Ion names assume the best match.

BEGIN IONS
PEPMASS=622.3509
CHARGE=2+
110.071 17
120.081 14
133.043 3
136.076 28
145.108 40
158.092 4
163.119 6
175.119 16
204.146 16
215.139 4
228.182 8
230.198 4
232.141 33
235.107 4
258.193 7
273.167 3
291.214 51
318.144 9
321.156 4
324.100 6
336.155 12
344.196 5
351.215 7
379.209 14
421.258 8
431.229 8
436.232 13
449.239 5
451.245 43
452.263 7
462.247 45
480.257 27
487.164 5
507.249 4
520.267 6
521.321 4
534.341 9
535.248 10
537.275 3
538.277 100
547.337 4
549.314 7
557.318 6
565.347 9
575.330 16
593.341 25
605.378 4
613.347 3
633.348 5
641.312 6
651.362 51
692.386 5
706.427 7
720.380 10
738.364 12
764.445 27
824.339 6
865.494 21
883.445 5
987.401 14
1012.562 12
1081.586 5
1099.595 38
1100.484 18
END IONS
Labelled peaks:
- y3, 538.277
- y4, 651.362
- y1, 291.214
- b3-H2O, 462.247
- y2, 451.245
- whole tag, 145.108
- b1, 232.141
- b3, 480.257
- y5, 764.445
- b4, 593.341
- y6, 865.494
- b4-H2O, 575.330
- a1, 204.146
- b2, 379.209
- immonium F, 120.081
- y7, 1012.562
- a4, 565.347
- a3, 452.263
- a2, 351.215
- b5, 706.427
- y3-H2O, 520.267
- y4-H2O, 633.348
- internal TL, 215.139
- precursor-H2O++, 613.347
- immonium C(cam), 133.043
Best match: (itraq4)-SFTLISC(cam)K(itraq4) 99%
Monoisotopic mass: 1242.6886 Da
Bond coverage: 7 of 7
Source protein: Carnitine O-palmitoyltransferase 1, muscle isoform (Cpt1b, Q924X2)
Taxon: Mus musculus

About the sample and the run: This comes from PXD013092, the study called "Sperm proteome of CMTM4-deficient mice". Source organism: Mus musculus. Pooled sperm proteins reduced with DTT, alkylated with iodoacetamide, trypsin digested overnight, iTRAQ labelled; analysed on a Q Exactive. Conditions of this sample: material: sperm; itraq mix: Cmtm4 knockout and wild type. The digest was prepared with trypsin. Spectrometer: Q Exactive.